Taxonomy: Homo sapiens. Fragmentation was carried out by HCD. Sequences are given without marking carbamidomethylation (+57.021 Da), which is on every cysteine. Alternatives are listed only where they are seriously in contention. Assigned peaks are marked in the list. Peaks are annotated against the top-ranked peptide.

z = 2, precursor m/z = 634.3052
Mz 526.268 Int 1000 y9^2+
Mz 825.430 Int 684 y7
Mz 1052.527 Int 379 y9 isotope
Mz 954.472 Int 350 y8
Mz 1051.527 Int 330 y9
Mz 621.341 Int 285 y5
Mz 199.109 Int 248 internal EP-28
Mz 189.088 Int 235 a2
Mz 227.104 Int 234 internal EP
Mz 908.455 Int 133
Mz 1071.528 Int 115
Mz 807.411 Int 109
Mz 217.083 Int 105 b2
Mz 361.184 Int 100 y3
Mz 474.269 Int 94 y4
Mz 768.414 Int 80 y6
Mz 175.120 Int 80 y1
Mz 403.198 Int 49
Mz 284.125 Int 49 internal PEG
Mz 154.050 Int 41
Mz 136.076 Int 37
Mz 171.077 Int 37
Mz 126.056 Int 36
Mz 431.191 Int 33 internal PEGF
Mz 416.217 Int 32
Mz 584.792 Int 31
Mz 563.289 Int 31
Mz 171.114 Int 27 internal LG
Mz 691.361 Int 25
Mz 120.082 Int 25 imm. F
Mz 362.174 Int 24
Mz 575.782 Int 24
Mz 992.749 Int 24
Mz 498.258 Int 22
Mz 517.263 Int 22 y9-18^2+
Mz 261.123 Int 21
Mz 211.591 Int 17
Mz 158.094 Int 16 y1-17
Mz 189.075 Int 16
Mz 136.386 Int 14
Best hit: SEPEGFFLGER
Est. probability: 0.99
Modifications: none | Chemical formula: C57H82N14O19 | Calculated monoisotopic mass: 1266.5881 Da | Matched intensity: 84% | Bonds covered: 8 of 10 | Protein match: Prickle-like protein 4 (PRICKLE4, Q2TBC4) | Position in protein: 308-318 | Observed mass: 1266.596 Da | Order not shown by the fragments: S1-E2, G9-E10